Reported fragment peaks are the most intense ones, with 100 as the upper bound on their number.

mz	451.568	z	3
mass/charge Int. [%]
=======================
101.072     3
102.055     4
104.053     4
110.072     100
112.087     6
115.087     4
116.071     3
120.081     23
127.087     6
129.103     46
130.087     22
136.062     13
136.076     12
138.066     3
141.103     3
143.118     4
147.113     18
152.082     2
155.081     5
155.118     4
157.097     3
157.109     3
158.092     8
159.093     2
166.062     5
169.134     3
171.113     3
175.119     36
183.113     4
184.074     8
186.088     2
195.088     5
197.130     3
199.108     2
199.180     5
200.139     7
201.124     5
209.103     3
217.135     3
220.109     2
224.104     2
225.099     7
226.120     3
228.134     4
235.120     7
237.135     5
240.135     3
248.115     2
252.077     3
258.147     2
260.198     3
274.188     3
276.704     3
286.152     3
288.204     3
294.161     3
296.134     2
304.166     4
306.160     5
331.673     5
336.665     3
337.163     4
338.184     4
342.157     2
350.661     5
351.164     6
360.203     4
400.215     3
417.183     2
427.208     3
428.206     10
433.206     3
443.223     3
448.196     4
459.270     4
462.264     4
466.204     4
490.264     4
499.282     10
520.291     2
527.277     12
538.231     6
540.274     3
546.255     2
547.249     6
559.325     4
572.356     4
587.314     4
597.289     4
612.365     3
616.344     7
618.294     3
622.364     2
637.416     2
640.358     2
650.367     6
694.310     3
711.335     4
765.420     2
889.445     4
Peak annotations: [(102.06, "E immonium"), (110.07, "H immonium"), (112.09, "R-NH3 immonium"), (157.11, "y1-H2O"), (158.09, "y1-NH3"), (175.12, "y1"), (200.14, "a2"), (228.13, "b2"), (286.15, "y2-H2O"), (304.17, "y2"), (351.16, "y6-H2O(2+)"), (433.21, "y3"), (547.25, "y4"), (618.29, "y5"), (889.45, "y8")]
Suggested sequence: NLVHGLTANEER (firm)
Molecular formula: C56H93N19O20 | Calculated mass: 1351.6844 Da | Backbone bonds with an ion: 7 of 11 | Organism: Neurospora crassa | Observed mass: 1351.682 Da | Order not fixed by the main ion series: N1-L2, V3-H4, G5-T7

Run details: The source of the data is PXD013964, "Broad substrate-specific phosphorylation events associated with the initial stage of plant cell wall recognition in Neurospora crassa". The sample was taken from Neurospora crassa. Conditions of this sample: strain: FGSC 2489; genotype: wild type; medium: Vogel's salts, pre-grown on 2% sucrose; treatment: cellobiose; dose: 0.5%; time: 2 minute; extract: IMAC phosphopeptide enrichment. The digestion used trypsin. Data were collected on Q Exactive.